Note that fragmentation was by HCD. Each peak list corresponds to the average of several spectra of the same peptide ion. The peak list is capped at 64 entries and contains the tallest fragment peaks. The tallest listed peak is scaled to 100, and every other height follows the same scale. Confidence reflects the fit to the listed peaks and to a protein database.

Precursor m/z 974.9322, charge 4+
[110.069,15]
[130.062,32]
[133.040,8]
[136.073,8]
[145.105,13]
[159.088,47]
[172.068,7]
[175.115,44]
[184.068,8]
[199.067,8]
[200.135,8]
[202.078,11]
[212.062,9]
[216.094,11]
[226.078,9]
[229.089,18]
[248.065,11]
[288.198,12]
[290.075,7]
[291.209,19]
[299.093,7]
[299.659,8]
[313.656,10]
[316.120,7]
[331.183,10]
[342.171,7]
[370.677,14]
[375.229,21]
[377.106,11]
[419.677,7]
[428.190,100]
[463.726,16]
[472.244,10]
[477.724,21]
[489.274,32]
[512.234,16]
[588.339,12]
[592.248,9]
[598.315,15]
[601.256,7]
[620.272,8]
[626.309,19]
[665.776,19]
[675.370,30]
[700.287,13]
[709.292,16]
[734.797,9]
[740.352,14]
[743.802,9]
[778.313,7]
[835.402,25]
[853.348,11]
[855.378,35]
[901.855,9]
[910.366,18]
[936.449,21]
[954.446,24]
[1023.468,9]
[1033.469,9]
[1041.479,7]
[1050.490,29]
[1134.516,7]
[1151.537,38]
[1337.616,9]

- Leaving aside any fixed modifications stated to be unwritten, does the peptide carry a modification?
  Yes, the peptide is modified: an iTRAQ 4-plex tag on the N-terminus, carbamidomethylation on C9 and carbamidomethylation on C27.

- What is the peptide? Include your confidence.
  1. [iTRAQ4plex]-WTGHNDVSC[Carbamidomethyl]ESSSNNLVENGNNWTNTC[Carbamidomethyl]SVNSIR	confident

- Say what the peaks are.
  110.069: H immonium, 133.040: C(cam) immonium, 145.105: intact tag, 159.088: W immonium, 172.068: int NG, 175.115: y1, 184.068: int SN-18, 202.078: int SN, 216.094: int TN, 229.089: int NN, 248.065: int SC[Carbamidomethyl], 288.198: y2, 290.075: int C[Carbamidomethyl]E, 313.656: b4^2+, 316.120: int SNN, 331.183: b1, 342.171: int NNL, 370.677: b5^2+, 375.229: y3, 377.106: int SC[Carbamidomethyl]E, 419.677: b6-17^2+, 428.190: b6^2+, 472.244: y4-17, 477.724: b7^2+, 489.274: y4, 512.234: b8-18^2+, 588.339: y5, 592.248: b9-18^2+, 598.315: a4, 601.256: b9^2+, 626.309: b4, 665.776: b10^2+, 675.370: y6, 700.287: b11-18^2+, 709.292: b11^2+, 740.352: b5, 743.802: b12-18^2+, 835.402: y7, 853.348: b14^2+, 855.378: b6, 901.855: b15-17^2+, 910.366: b15^2+, 936.449: y8, 954.446: b7, 1023.468: b8-18, 1033.469: y9-17, 1041.479: b8, 1050.490: y9, 1134.516: y10-17, 1151.537: y10, 1337.616: y11

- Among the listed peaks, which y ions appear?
  y1, y2, y3, y4, y5, y6, y7, y8, y9, y10 and y11.

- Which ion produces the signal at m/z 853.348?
  m/z 853.348 is assigned as b14^2+, that is, the first 14 residues (WTGHNDVSCESSSN), charge 2+.

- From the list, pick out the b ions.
  b1, b4, b5, b6, b7, b8, b9, b10, b11, b14 and b15.